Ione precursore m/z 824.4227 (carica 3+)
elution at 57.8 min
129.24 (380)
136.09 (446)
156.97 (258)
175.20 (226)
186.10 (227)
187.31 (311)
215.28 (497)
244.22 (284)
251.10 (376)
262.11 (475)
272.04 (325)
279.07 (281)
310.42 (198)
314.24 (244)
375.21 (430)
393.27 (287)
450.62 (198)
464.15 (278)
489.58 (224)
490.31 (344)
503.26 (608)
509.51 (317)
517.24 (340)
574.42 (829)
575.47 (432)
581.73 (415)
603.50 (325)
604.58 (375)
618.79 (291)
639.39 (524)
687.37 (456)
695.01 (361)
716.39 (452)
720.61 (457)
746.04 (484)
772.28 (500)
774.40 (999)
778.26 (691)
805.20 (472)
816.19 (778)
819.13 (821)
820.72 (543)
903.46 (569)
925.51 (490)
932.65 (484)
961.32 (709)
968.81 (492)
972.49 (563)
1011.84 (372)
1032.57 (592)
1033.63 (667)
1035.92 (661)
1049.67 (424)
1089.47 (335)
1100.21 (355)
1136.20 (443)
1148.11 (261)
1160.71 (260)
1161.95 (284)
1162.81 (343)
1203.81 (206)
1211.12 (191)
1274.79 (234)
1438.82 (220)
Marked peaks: 175.20 y1 | 262.11 y2 | 375.21 y3 | 503.26 y4 | 574.42 y5 | 687.37 y6 | 774.40 y7 | 903.46 y8 | 1032.57 y9 | 1438.82 y12 | 1033.63 b9 | 581.73 b10^2 | 720.61 b12^2 | 517.24 b9^2 or y9^2 | 136.09 Imm-Y
Assignment: KHLQLEQGVENYEESIAQLSR
Confidence: firm
Could also be: nothing close
Modified residues: none | Chemical formula: C106H171N31O37 | Theoretical neutral mass: 2470.2452 Da | Precursor error: +0.4 ppm | Bond coverage: 11 of 20 | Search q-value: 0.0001 | Protein: Spectrin beta chain (Sptbn4, Q8VIE5) | Protein positions: 1658-1678 | Species: Mus musculus

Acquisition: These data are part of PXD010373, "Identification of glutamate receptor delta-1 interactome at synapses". The sample analysed here came from Mus musculus. Proteins were proteolysed with trypsin. The spectra come from Orbitrap Fusion Lumos, and fragmentation was by HCD. Fragment masses are of low resolution, good to about 0.5 m/z.